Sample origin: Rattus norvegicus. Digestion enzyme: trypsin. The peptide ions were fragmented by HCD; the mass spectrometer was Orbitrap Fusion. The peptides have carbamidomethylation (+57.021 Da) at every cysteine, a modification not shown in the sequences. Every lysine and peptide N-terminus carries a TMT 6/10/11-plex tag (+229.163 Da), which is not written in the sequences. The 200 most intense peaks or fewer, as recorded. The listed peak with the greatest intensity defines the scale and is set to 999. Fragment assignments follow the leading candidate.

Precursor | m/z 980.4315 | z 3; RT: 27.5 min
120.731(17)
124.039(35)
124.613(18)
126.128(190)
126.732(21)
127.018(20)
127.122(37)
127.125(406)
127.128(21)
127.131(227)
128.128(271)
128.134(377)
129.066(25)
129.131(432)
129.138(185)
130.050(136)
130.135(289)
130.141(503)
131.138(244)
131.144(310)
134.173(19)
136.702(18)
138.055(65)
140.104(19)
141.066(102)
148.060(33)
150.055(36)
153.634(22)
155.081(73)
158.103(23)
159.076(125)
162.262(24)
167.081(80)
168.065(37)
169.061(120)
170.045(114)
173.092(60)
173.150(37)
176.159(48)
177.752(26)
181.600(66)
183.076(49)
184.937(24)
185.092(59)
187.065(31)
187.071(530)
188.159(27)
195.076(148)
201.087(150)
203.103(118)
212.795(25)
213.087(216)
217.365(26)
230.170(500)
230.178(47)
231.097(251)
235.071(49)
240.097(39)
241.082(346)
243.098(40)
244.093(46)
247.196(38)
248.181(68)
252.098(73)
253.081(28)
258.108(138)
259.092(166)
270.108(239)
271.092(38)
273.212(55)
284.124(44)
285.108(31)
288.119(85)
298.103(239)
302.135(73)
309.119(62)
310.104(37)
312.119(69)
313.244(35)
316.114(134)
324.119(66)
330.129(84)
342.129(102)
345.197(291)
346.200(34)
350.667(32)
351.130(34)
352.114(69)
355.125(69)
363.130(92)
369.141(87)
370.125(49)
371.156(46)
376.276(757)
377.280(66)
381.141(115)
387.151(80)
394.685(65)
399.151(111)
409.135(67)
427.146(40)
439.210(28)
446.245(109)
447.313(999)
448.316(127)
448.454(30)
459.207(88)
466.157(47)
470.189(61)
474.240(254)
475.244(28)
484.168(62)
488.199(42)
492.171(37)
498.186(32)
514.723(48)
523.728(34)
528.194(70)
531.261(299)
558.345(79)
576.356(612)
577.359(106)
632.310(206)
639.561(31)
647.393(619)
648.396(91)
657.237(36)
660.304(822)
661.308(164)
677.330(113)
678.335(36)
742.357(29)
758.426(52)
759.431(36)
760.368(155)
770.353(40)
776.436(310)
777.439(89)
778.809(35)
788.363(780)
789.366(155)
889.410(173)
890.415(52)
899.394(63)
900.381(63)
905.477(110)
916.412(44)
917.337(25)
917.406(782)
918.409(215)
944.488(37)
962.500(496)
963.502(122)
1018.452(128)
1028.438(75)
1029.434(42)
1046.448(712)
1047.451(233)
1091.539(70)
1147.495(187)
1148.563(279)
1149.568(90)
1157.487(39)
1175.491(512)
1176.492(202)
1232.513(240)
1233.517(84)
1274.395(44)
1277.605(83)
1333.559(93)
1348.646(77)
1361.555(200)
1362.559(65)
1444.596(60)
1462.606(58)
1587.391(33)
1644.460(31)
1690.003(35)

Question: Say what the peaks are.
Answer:
447.313: y2
660.304: b4
917.406: b6
788.363: b5
376.276: y1
1046.448: b7
647.393: y4
576.356: y3
187.071: internal EG
1175.491: b8
130.141: reporter
230.170: cleaved tag
962.500: y7
129.131: reporter
127.125: reporter
128.134: reporter
241.082: internal EE-18
776.436: y5
131.144: reporter
531.261: b3
345.197: b1
130.135: reporter
1148.563: y9
128.128: reporter
474.240: b2
231.097: internal ET
131.138: reporter
1232.513: b9
270.108: internal GET-18
298.103: internal EGE-18
1047.451: b7 isotope
127.131: reporter
213.087: internal ET-18
918.409: b6 isotope
632.310: a4
1176.492: b8 isotope
1361.555: b10
126.128: reporter
1147.495: a8
129.138: reporter
889.410: a6
259.092: internal EE
661.308: b4 isotope
760.368: a5
789.366: b5 isotope
201.087: internal EA
258.108: internal EQ
316.114: internal EGE
1018.452: a7
448.316: y2 isotope
159.076: internal EG-28
963.502: y7 isotope
169.061: internal EG-18
203.103: internal ET-28
905.477: y6
446.245: a2
577.359: y3 isotope
1333.559: a10
648.396: y4 isotope
1149.568: y9 isotope
777.439: y5 isotope
369.141: internal EQE-18
288.119: internal GET
330.129: internal EAE
1233.517: b9 isotope
1277.605: y10
387.151: internal EQE
558.345: y3-18
1348.646: y11
1028.438: b7-18
302.135: internal TEA
1091.539: y8
312.119: internal EAE-18
377.280: y1 isotope
1362.559: b10 isotope
900.381: b6-17
899.394: b6-18
173.092: internal EA-28
1444.596: b11-18
1462.606: b11
758.426: y5-18
890.415: a6 isotope
183.076: internal EA-18
244.093: internal GEG
284.124: internal TEA-18
1029.434: b7-18 isotope
770.353: b5-18
240.097: internal EQ-18
1157.487: b8-18
127.122: reporter
944.488: y7-18
759.431: y5-18 isotope
346.200: b1 isotope
475.244: b2 isotope
127.128: reporter

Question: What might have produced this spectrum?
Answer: DEGEQEEEGETEAEGEGEEAEAK
Conf.: 0.99